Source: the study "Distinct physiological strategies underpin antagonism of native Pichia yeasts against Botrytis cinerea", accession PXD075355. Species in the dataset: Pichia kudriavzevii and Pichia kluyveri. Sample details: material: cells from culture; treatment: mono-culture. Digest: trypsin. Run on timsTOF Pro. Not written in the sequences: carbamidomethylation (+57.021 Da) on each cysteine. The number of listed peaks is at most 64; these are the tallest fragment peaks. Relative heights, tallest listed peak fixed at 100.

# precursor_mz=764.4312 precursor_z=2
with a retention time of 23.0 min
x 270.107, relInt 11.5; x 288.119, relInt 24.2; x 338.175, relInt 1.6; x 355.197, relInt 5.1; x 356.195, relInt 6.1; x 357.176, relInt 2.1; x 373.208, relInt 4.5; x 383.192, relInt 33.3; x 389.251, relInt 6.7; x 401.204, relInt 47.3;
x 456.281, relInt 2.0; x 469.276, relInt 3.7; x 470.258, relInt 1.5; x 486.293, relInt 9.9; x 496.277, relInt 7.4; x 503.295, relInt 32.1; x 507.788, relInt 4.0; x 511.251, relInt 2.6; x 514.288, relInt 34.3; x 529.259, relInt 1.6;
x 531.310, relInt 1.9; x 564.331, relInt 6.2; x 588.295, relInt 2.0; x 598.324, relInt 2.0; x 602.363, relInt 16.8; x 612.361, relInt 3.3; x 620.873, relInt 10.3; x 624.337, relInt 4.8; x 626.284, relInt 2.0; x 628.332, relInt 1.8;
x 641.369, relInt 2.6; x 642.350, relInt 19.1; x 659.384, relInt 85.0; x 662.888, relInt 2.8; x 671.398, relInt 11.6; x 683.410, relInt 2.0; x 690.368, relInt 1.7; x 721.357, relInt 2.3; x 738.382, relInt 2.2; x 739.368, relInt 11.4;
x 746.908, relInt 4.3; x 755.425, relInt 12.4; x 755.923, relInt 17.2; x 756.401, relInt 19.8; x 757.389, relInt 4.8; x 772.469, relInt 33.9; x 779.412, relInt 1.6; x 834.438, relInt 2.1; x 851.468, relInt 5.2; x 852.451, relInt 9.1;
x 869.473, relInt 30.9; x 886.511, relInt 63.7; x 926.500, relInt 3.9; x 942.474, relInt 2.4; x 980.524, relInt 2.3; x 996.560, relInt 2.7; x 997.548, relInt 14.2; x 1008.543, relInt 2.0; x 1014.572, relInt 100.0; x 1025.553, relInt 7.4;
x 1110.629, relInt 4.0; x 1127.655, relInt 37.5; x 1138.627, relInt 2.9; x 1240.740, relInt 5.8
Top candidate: DATLIQNLGVNTIR
Confidence: 99%
Formula: C65H114N20O22
Share of listed intensity explained: 91%
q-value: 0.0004
Measured neutral mass: 1526.848 Da
Order not shown by the fragments: D1-A2, T12-R14
Fragment ions: 270.107 -> b3-H2O, 288.119 -> b3, 356.195 -> internal IQN, 373.208 -> a4, 383.192 -> b4-H2O, 389.251 -> y3, 401.204 -> b4, 456.281 -> internal TLIQ, 469.276 -> internal LIQN, 486.293 -> a5, 496.277 -> b5-H2O, 503.295 -> y4, 507.788 -> y9²⁺, 514.288 -> b5, 564.331 -> y10²⁺, 602.363 -> y5, 612.361 -> y11-NH3²⁺, 620.873 -> y11²⁺, 624.337 -> b6-H2O, 641.369 -> y6-H2O, 642.350 -> b6, 659.384 -> y6, 662.888 -> y12-NH3²⁺, 671.398 -> y12²⁺, 738.382 -> b7-H2O, 739.368 -> b7-NH3, 755.425 -> p-H2O²⁺, 755.923 -> p-NH3²⁺, 772.469 -> y7, 851.468 -> b8-H2O, 852.451 -> b8-NH3, 869.473 -> b8, 886.511 -> y8, 926.500 -> b9, 996.560 -> y9-H2O, 997.548 -> y9-NH3, 1008.543 -> b10-NH3, 1014.572 -> y9, 1110.629 -> y10-NH3, 1127.655 -> y10, 1240.740 -> y11